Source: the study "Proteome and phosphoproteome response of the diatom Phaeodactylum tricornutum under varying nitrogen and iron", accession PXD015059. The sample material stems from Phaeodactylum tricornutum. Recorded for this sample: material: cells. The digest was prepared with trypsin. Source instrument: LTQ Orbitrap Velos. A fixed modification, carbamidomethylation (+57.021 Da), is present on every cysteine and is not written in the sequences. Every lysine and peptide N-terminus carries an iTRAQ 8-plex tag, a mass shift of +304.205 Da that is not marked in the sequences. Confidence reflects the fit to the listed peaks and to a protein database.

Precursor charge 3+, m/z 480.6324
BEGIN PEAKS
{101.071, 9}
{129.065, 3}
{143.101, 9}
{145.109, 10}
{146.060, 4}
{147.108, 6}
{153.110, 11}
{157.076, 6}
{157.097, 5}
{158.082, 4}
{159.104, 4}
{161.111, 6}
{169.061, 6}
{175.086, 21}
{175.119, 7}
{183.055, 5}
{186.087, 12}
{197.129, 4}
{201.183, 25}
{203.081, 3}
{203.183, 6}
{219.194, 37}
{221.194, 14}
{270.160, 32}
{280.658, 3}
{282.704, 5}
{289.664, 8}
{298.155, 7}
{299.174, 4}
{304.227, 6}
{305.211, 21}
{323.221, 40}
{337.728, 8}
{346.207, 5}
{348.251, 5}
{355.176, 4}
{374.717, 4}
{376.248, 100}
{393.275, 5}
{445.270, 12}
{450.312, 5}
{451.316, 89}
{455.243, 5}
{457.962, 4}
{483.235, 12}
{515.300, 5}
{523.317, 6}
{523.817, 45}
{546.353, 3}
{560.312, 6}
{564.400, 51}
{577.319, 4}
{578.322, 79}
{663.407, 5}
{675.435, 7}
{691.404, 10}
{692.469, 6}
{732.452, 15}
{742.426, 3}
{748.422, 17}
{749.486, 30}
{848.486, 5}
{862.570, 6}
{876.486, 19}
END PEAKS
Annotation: 451.316 (y1), 564.400 (y2), 282.704 (y2++), 749.486 (y4), 862.570 (y5), 376.248 (b1), 578.322 (b2), 691.404 (b3), 748.422 (b4), 876.486 (b5), 675.435 (y3-NH3), 732.452 (y4-NH3), 560.312 (b2-H2O), 348.251 (a1), 663.407 (a3), 848.486 (a5), 186.087 (internal GQ), 101.071 (immonium Q), 305.211 (intact tag)
Leading candidate: AW(ox)IGQLK (prob. 90%)
Mods: oxidation on W2 | Chemical formula: C53[13C]14H110N16[15N]2O16 | Precursor mass error: -0.3 ppm | Intensity explained: 53% | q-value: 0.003 | Measured neutral mass: 1438.875 Da | Residues whose order the peaks leave open: none